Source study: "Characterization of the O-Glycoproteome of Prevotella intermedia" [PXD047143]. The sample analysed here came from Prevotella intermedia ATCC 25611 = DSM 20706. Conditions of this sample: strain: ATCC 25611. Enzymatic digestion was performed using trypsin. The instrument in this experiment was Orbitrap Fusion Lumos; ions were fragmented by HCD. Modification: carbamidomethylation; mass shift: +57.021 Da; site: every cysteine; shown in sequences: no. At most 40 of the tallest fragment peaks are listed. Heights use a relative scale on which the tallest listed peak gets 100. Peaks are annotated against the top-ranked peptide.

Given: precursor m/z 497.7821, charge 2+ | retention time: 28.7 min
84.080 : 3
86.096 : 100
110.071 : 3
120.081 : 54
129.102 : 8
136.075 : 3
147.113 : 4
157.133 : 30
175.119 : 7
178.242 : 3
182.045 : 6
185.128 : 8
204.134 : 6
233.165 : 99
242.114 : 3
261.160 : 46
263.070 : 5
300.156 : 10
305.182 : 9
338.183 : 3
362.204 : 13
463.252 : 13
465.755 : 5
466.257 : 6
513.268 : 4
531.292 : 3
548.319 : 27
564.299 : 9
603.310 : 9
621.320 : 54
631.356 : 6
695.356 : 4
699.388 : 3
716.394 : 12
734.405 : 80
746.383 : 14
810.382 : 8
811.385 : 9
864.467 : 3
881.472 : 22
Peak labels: 84.08 -> K-NH3 immonium, 86.10 -> L/I immonium, 120.08 -> F immonium, 129.10 -> y1-H2O, 147.11 -> y1, 204.13 -> y2, 233.17 -> a2, 261.16 -> b2, 305.18 -> y3, 362.20 -> y4, 463.25 -> y5, 564.30 -> y6, 603.31 -> y7-H2O, 621.32 -> y7, 716.39 -> y8-H2O, 734.41 -> y8, 881.47 -> y9
Sequences that fit:
* IFLGTTGTGK (near certain, 99%)
Modified residues: none
Monoisotopic mass: 993.5495 Da
Matched intensity: 76%
Bond coverage: 9 of 9
Protein: Chaperone protein ClpB (clpB, A0A2G9IGD8)
Location: 600-609
Neutral mass: 993.550 Da